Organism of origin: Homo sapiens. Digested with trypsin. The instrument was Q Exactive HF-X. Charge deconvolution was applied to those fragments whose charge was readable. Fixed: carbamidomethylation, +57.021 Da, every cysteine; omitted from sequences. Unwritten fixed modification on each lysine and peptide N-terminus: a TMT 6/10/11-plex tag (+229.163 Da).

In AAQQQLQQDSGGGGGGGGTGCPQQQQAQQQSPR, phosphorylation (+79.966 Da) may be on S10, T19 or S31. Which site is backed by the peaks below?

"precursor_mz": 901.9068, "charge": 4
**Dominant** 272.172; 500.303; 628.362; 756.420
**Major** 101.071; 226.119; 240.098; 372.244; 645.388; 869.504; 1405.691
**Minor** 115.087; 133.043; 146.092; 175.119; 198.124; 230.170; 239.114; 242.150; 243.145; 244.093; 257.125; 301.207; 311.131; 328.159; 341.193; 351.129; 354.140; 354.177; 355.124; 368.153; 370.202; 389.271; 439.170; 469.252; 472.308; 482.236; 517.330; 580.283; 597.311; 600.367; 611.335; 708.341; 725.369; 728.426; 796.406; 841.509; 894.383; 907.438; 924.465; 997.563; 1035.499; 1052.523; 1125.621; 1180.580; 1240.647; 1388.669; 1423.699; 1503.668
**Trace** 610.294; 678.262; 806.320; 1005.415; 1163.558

The ion evidence from y3 at 439.170, y7 at 894.383 and y12 at 1503.668 matches a modified S31 and not a modification on T19. Judged by y3 at 439.170 and y7 at 894.383, the fit is to S31 and not to S10. The site is S31, and the peptide is written AAQQQLQQDSGGGGGGGGTGCPQQQQAQQQS[Phospho]PR.

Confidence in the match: 0.99
Fragment annotation: 756.420 [b5], 272.172 [y2], 628.362 [b4], 500.303 [b3], 869.504 [b6], 372.244 [b2], 101.071 [imm. Q], 226.119 [int. PQ], 1405.691 [y12-H3PO4], 997.563 [b7], 257.125 [int. QQ], 354.177 [int. PQQ], 341.193 [y3-H3PO4], 796.406 [y7-H3PO4], 439.170 [y3], 301.207 [b1], 469.252 [y4-H3PO4], 175.119 [y1], 1125.621 [b8], 728.426 [a5], 242.150 [int. QL], 1503.668 [y12], 482.236 [int. PQQQ], 600.367 [a4], 924.465 [y8-H3PO4], 725.369 [y6-H3PO4], 597.311 [y5-H3PO4], 894.383 [y7], 1052.523 [y9-H3PO4], 1240.647 [b9], 230.170 [tag ion], 611.335 [b4-NH3], 133.043 [imm. C(cam)], 244.093 [int. QD], 1180.580 [y10-H3PO4], 841.509 [a6], 472.308 [a3], 328.159 [int. AQQ], 198.124 [int. PQ-CO], 806.320 [y6-NH3], 1005.415 [y8-NH3], 678.262 [y5-NH3], 610.294 [int. PQQQQ]